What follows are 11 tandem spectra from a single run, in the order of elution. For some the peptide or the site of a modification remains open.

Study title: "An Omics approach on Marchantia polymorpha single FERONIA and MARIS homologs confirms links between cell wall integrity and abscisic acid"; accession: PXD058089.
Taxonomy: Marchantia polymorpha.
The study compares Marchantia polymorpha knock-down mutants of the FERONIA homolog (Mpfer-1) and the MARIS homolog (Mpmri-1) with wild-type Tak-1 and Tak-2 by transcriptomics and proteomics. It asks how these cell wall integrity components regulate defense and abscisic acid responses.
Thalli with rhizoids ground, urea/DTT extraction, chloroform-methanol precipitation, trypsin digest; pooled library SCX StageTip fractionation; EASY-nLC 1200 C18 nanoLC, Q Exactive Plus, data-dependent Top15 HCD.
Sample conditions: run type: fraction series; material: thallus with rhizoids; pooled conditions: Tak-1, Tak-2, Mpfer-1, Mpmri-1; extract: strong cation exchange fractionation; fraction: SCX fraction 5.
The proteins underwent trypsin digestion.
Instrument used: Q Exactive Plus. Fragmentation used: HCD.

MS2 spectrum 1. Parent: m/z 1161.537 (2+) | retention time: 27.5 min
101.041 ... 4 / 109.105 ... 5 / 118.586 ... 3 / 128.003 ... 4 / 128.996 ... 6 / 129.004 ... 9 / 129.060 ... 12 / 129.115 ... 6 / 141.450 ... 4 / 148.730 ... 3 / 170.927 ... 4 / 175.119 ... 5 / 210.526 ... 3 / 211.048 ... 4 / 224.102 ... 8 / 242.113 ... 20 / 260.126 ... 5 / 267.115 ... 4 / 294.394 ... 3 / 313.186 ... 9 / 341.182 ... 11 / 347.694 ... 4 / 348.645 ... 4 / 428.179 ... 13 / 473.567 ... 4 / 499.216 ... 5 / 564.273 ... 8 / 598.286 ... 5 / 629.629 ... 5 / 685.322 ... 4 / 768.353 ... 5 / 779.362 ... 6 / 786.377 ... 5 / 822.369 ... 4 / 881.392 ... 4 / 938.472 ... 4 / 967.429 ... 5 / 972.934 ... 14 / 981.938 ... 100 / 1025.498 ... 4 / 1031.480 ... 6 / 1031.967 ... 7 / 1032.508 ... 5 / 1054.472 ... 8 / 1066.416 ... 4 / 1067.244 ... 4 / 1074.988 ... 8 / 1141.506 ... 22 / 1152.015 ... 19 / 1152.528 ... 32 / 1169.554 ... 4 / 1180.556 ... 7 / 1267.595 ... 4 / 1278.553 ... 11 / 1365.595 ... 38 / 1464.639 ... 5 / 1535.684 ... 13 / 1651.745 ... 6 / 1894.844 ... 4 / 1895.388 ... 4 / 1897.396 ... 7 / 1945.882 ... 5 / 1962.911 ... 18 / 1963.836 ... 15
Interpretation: ATSVPSQDAVSHSSSTSQSTNSR with an M+1 precursor 99%
Modifications: none
Theoretical neutral mass: 2320.0527 Da
Share of listed intensity explained: 70%
Cleavages seen: 14 of 22
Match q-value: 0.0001
Protein: DUF7725 domain-containing protein (AXG93_3986s1230, A0A176VQF2)
Precursor neutral mass: 2321.059 Da (M+1 peak)
Ion assignments:
mz,ion
981.938,y19++
1365.595,y13
1152.528,parent-NH3++
1141.506,y11
242.113,b3-H2O
1152.015,parent-H2O++
1962.911,y19
972.934,y19-H2O++
1535.684,y15
428.179,internal PSQD
1278.553,y12
341.182,b4-H2O
1054.472,y10
564.273,y5
1074.988,y21++
1180.556,b12
779.362,y7
1031.480,y20++
499.216,internal PSQDA
768.353,y15++
175.119,y1
1945.882,b20
1464.639,y14
786.377,b8
598.286,internal PSQDAV
967.429,y9
260.126,b3
881.392,y17-NH3++
938.472,b10-H2O
1267.595,b13
1025.498,b11-H2O

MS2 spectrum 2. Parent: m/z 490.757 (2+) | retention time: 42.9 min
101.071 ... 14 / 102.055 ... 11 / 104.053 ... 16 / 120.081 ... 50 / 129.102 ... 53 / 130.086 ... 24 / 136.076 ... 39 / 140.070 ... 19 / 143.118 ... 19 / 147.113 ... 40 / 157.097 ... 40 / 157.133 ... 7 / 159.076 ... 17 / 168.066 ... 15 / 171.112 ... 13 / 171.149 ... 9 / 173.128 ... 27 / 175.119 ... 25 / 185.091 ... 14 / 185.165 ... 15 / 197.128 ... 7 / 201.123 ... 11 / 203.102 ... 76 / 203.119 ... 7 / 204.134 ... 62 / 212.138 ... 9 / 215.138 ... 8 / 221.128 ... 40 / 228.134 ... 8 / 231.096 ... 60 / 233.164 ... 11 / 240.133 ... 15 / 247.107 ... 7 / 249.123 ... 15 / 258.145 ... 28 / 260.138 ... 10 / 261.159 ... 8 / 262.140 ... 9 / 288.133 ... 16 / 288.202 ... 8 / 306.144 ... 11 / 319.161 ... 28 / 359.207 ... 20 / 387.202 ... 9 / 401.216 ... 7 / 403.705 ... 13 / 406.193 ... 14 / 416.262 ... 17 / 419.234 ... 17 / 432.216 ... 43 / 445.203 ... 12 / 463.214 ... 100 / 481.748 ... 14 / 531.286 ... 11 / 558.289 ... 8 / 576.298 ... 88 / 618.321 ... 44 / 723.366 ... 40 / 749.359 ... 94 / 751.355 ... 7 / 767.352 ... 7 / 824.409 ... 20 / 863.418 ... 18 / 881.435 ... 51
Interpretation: VGTFLGSN(+0.98)GK 99%
Modifications: deamidation on N8
Theoretical neutral mass: 979.4975 Da
Share of listed intensity explained: 58%
Cleavages seen: 9 of 9
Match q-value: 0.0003
Precursor neutral mass: 979.499 Da
Ion assignments:
mz,ion
463.214,y5
576.298,y6
204.134,y2
129.102,a2
881.435,y9
120.081,immonium F
432.216,y9-H2O++
221.128,internal TF-CO
147.113,y1
157.097,b2
723.366,y7
319.161,y3
258.145,b3
130.086,y1-NH3
824.409,y8
143.118,internal LG-CO
863.418,y9-H2O
159.076,internal GT
288.133,internal GTF-H2O
240.133,b3-H2O
249.123,internal TF
406.193,y4
481.748,parent-H2O++
171.112,internal LG
403.705,y8-H2O++
445.203,y5-H2O
306.144,internal GTF
233.164,internal FL-CO
387.202,b4-H2O
261.159,internal FL
558.289,y6-H2O

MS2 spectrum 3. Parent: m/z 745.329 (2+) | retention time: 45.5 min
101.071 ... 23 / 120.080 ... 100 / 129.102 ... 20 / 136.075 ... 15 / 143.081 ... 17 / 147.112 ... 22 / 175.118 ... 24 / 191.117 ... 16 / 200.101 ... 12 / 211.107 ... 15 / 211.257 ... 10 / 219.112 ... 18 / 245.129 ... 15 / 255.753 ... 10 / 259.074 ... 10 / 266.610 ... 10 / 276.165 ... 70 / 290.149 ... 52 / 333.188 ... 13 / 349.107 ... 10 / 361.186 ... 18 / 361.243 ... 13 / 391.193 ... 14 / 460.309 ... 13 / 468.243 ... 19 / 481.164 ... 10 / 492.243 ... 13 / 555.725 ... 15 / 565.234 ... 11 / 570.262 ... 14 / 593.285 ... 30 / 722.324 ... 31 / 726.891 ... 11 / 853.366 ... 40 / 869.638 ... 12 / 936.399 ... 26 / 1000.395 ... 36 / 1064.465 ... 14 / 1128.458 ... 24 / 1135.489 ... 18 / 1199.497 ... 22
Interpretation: AAFAQM(+15.99)METTDTR with an M+1 precursor 98%
Modifications: oxidation on M6
Theoretical neutral mass: 1487.6385 Da
Share of listed intensity explained: 71%
Cleavages seen: 11 of 12
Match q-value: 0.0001
Precursor neutral mass: 1488.643 Da (M+1 peak)
Ion assignments:
mz,ion
120.080,immonium F
276.165,y2
290.149,b3
853.366,y7
1000.395,y8
722.324,y6
593.285,y5
936.399,y8-CH4SO
175.118,y1
1128.458,y9
101.071,immonium Q
1199.497,y10
361.186,b4
219.112,internal AF
143.081,b2
191.117,internal AF-CO
555.725,y9-H2O++
1064.465,y9-CH4SO
391.193,y3
492.243,y4
333.188,a4
200.101,internal AQ

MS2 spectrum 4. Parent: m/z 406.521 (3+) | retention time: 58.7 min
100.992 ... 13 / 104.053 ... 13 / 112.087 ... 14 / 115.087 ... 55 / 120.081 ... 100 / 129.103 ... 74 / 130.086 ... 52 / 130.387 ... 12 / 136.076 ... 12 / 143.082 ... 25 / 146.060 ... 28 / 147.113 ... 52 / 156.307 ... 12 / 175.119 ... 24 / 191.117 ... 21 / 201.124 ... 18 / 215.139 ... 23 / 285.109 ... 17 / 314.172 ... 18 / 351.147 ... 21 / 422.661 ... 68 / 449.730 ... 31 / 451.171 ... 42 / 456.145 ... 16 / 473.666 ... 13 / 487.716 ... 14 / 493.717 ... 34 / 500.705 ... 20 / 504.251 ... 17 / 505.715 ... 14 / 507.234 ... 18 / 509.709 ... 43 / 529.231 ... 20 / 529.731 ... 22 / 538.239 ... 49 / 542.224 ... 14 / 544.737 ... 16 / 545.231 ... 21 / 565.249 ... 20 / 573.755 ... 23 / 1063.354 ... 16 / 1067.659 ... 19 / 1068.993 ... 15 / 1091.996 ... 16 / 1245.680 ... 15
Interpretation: AATSVNFDGLGK, carrying a calcium ion in place of two protons (+37.947 Da) at an undetermined site 40%
Precursor neutral mass: 1216.541 Da
Ion assignments:
mz,ion
120.081,immonium F
129.103,y1-H2O
115.087,a2
130.086,y1-NH3
147.113,y1
538.239,y10++
143.082,b2
573.755,y11++
529.731,y10-NH3++
529.231,y10-H2O++
565.249,y11-NH3++
487.716,y9++

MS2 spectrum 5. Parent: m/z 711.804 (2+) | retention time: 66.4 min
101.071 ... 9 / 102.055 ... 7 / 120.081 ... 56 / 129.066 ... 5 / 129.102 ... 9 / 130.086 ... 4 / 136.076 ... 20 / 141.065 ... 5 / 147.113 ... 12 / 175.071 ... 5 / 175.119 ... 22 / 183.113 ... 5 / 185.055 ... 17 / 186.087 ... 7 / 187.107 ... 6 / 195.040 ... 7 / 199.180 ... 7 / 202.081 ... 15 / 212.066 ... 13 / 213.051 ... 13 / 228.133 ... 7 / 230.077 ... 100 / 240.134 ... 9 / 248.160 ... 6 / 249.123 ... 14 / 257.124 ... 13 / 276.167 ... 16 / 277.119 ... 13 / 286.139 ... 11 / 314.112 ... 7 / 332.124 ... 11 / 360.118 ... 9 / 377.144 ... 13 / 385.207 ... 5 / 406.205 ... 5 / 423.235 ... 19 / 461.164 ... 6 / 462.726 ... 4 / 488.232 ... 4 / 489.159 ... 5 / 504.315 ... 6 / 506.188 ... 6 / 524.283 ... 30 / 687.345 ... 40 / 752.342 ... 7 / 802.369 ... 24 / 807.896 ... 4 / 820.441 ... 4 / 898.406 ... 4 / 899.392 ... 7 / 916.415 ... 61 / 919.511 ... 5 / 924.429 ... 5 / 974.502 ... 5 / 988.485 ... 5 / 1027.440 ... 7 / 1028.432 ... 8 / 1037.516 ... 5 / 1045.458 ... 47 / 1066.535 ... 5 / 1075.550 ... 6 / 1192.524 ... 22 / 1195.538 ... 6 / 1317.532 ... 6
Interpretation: DNFENDYTFTR with an M+1 precursor 99%
Modifications: none
Theoretical neutral mass: 1420.5895 Da
Share of listed intensity explained: 70%
Cleavages seen: 9 of 10
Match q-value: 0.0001
Precursor neutral mass: 1421.593 Da (M+1 peak)
Ion assignments:
mz,ion
230.077,b2
916.415,y7
120.081,immonium F
1045.458,y8
687.345,y5
524.283,y4
802.369,y6
1192.524,y9
175.119,y1
136.076,immonium Y
423.235,y3
276.167,y2
202.081,a2
249.123,internal TF
213.051,b2-NH3
377.144,b3
212.066,b2-H2O
277.119,internal FE
360.118,b3-NH3
1028.432,y8-NH3
1027.440,y8-H2O
102.055,immonium E
899.392,y7-NH3
506.188,b4
489.159,b4-NH3
406.205,y3-NH3
898.406,y7-H2O

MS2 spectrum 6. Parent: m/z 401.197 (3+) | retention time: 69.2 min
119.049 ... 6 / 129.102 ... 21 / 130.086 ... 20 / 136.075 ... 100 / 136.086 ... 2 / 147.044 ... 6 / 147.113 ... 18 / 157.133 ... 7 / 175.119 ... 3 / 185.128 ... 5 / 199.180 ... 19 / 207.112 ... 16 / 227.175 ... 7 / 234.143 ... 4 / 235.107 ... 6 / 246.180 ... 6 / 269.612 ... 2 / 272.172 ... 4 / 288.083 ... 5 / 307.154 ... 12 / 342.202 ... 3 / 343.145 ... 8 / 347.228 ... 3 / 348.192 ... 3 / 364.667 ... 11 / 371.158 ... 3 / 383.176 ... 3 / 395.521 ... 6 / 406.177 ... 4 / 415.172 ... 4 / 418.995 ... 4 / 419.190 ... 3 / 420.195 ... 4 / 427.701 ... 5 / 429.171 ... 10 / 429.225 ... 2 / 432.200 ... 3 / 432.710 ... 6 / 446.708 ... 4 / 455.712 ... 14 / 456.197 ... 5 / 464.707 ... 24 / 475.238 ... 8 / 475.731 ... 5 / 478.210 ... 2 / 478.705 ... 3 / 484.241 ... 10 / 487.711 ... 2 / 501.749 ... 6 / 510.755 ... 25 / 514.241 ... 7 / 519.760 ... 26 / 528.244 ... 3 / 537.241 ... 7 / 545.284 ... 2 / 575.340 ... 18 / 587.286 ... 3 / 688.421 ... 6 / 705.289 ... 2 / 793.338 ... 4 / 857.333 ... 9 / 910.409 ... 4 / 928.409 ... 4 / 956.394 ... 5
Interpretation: YALLADDGVVK with a calcium ion in place of two protons (+37.947 Da); the site is not settled 90%
Protein: peptidylprolyl isomerase (AXG93_1406s1220, A0A176W0D8)
Precursor neutral mass: 1200.569 Da
Ion assignments:
mz,ion
136.075,immonium Y
519.760,y10++
510.755,y10-H2O++
129.102,y1-H2O
130.086,y1-NH3
199.180,internal LL-CO
147.113,y1
207.112,a2
484.241,y9++
857.333,b8
475.238,y9-H2O++
227.175,internal LL
157.133,internal AL-CO
395.521,parent-NH3+++
235.107,b2
246.180,y2
185.128,internal AL
956.394,b9
427.701,y8++
475.731,y9-NH3++
928.409,a9
348.192,b3
419.190,y8-NH3++
371.158,y7++

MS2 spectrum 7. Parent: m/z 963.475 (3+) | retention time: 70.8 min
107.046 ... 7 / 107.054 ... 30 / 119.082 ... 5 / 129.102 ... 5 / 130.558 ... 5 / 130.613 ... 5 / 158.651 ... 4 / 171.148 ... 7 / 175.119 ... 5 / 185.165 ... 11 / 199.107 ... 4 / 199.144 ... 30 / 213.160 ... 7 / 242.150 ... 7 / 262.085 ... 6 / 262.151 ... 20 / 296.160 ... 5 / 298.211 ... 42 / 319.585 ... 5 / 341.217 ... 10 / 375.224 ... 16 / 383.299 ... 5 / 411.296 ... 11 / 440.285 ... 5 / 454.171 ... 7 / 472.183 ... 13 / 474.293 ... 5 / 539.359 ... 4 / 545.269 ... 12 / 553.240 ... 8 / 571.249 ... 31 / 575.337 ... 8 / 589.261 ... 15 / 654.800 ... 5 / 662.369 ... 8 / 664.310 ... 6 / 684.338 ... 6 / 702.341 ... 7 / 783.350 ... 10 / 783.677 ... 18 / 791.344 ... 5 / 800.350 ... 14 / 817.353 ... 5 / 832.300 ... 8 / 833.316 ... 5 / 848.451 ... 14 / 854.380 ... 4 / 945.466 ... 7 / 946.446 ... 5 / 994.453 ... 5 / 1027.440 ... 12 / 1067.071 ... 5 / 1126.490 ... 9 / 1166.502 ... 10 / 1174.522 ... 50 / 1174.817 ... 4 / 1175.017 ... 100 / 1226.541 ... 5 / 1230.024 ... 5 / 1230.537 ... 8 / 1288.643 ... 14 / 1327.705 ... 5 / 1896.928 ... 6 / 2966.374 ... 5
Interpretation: VVVIQPPTPSGN(+0.98)IDDEPSEETHPADSR with an M+1 precursor 75%; else VVVIQPPTPSGNIDDEPSEETHPADSR with an M+2 precursor 15%
The 1 Da shift has two readings: isotope or deamidation.
Precursor neutral mass: 2887.403 Da (M+1 peak)
Ion assignments, assuming the first:
mz,ion
1175.017,y22++
298.211,b3
199.144,b2
262.151,y2
1027.440,y19++
545.269,y5
411.296,b4
1166.502,y22-NH3++
341.217,internal VIQ
1126.490,y21++
1230.537,y23-NH3++
171.148,a2
664.310,y6-H2O
175.119,y1
440.285,internal VVIQ
383.299,a4
1230.024,y23-H2O++
296.160,internal PPT
539.359,b5

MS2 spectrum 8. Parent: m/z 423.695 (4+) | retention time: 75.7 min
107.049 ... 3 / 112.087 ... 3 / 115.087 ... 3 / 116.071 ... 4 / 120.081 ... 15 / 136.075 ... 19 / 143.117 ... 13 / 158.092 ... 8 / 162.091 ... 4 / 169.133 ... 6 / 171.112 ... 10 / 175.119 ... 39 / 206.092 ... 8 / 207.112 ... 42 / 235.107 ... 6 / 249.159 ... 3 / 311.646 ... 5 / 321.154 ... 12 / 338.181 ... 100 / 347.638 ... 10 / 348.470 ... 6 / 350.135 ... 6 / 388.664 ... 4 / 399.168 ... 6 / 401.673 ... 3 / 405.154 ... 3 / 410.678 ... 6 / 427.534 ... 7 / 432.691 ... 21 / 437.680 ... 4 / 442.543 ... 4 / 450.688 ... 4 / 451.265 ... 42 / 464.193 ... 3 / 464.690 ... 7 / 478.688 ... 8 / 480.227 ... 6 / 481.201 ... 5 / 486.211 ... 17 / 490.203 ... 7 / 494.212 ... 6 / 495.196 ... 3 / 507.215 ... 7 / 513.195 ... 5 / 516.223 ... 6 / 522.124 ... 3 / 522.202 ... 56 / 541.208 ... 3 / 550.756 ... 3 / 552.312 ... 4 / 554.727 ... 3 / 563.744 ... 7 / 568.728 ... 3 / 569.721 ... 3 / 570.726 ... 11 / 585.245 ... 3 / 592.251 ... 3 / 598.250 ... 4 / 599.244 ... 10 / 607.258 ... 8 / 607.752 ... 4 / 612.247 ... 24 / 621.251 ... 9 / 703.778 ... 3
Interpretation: SFDPTITQDPTIYR and a calcium ion in place of two protons (+37.947 Da), position not fixed by the fragments 90%
Protein: Cyanate hydratase (CYN, A0A176VHU2)
Precursor neutral mass: 1690.751 Da
Ion assignments:
mz,ion
338.181,y2
451.265,y3
207.112,a2
175.119,y1
136.075,immonium Y
120.081,immonium F
321.154,y2-NH3
158.092,y1-NH3
507.215,y8-H2O++
235.107,b2
350.135,b3
516.223,y8++
552.312,y4
112.087,immonium R-NH3
401.673,y6++

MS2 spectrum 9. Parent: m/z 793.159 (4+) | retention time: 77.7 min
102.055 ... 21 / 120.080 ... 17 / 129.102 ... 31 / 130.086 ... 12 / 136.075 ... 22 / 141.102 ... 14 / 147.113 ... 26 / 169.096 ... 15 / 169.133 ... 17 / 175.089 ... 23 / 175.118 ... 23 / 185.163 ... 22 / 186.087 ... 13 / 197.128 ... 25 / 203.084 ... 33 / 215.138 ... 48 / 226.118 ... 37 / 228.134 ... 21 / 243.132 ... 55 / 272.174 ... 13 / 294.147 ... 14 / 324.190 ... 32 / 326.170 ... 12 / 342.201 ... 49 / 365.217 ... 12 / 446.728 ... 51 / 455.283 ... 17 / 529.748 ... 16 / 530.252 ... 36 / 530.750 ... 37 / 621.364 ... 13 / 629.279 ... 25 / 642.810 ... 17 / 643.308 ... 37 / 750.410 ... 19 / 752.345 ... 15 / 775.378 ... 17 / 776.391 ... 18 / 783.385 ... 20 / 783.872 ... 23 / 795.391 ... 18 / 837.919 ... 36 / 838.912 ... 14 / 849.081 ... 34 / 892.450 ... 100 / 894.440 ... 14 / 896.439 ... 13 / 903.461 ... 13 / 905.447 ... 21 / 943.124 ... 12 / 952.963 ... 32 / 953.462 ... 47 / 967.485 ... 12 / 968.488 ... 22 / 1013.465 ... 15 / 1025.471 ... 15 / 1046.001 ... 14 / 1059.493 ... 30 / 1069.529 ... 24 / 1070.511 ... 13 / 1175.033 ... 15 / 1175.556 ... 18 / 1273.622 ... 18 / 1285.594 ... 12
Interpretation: EIVLPAPVEESVTEPEAEKEVPPSPTHEK with an M+2 precursor 90%
Modifications: none
Theoretical neutral mass: 3166.5922 Da
Share of listed intensity explained: 42%
Cleavages seen: 10 of 28
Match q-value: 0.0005
Protein: Uncharacterized protein (MARPO_0081s0068, A0A2R6WKH0)
Precursor neutral mass: 3168.607 Da (M+2 peak)
Ion assignments:
mz,ion
892.450,y8
243.132,b2
446.728,y8++
342.201,b3
215.138,a2
953.462,y17++ iso1
837.919,y15++
849.081,y23+++
324.190,b3-H2O
952.963,y17++
129.102,y1-H2O
147.113,y1
102.055,a1
795.391,y7
455.283,b4
1046.001,y19++
365.217,internal PAPV
130.086,y1-NH3
326.170,internal PVE

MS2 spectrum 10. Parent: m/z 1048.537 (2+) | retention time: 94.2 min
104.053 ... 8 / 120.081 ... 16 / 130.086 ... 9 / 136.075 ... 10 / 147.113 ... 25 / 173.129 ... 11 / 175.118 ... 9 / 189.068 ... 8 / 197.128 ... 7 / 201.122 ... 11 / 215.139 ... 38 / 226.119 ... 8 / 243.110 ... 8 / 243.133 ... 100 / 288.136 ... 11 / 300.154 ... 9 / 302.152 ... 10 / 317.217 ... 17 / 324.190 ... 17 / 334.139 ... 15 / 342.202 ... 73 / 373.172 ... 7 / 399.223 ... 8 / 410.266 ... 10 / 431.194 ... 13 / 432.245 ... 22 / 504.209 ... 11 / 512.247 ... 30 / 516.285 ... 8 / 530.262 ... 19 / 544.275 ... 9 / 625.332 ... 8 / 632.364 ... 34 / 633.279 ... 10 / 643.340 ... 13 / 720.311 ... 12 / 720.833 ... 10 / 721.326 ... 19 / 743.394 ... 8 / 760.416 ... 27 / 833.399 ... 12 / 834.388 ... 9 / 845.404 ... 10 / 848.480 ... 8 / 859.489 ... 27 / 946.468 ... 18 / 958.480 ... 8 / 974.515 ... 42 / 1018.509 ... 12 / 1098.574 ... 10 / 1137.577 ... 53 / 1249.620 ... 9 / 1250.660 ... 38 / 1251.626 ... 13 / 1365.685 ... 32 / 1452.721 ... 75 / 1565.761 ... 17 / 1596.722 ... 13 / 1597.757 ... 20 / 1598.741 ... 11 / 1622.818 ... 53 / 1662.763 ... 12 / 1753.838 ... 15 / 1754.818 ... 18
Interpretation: ELVMGLSDLYDVQSIDGIK with an M+1 precursor 99%
Modifications: none
Theoretical neutral mass: 2094.0555 Da
Share of listed intensity explained: 70%
Cleavages seen: 15 of 18
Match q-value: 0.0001
Protein: Phosphofructokinase domain-containing protein (AXG93_3490s1000, A0A176W396)
Precursor neutral mass: 2095.059 Da (M+1 peak)
Ion assignments:
mz,ion
243.133,b2
1452.721,y13
342.202,b3
1137.577,y10
1622.818,y15
974.515,y9
1250.660,y11
215.139,a2
632.364,y6
1365.685,y12
512.247,b5-H2O
859.489,y8
760.416,y7
147.113,y1
432.245,y4
530.262,b5
324.190,b3-H2O
317.217,y3
643.340,b6
173.129,internal LS-CO
201.122,internal LS
288.136,internal VMG
302.152,internal MGL
845.404,b8
136.075,immonium Y
130.086,y1-NH3
189.068,internal MG
104.053,immonium M
743.394,y7-NH3
399.223,internal IDGI
958.480,b9
625.332,b6-H2O
373.172,internal GLSD

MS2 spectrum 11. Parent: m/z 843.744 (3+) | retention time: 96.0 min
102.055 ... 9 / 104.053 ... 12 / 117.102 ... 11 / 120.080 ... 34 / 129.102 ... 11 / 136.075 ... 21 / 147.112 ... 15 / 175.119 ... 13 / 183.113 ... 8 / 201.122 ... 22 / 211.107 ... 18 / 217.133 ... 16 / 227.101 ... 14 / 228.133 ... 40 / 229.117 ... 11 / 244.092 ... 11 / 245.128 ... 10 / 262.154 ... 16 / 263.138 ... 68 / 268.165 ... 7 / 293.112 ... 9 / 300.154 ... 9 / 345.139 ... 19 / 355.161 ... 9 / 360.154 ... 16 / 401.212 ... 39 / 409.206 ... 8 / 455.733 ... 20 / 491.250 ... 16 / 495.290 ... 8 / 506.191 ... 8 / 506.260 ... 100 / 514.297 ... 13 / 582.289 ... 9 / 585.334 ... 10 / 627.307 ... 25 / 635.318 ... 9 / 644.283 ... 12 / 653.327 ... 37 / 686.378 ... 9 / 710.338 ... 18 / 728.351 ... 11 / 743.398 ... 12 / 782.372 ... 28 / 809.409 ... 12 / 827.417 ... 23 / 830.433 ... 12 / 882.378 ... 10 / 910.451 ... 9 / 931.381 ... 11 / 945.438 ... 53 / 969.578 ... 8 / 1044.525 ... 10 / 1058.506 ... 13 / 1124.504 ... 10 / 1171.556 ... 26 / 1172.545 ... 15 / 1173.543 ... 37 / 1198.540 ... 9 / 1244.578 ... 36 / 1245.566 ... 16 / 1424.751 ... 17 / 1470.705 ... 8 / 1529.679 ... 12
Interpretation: VQAGDGVTVTAGDIADLYEFPFDK with an M+1 precursor 99%
Modifications: none
Theoretical neutral mass: 2527.2118 Da
Share of listed intensity explained: 63%
Cleavages seen: 14 of 23
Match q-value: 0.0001
Protein: Helicase ATP-binding domain-containing protein (AXG93_4316s1000, A0A176VRR5)
Precursor neutral mass: 2528.210 Da (M+1 peak)
Ion assignments:
mz,ion
506.260,y4
945.438,y7
228.133,b2
1173.543,y9
653.327,y5
1244.578,y10
120.080,immonium F
782.372,y6
1171.556,b13
627.307,b7
827.417,b9
201.122,internal VT
136.075,immonium Y
345.139,internal TAGD
211.107,b2-NH3
710.338,b8-H2O
360.154,internal PFD
217.133,internal FP-CO
147.112,y1
1058.506,y8
809.409,b9-H2O
129.102,y1-H2O
229.117,internal DI
244.092,internal AGD
728.351,b8
245.128,internal FP
102.055,immonium E
293.112,internal YE
300.154,internal DIA
910.451,b10-H2O
635.318,y5-H2O
1470.705,b16
409.206,y3
183.113,internal VT-H2O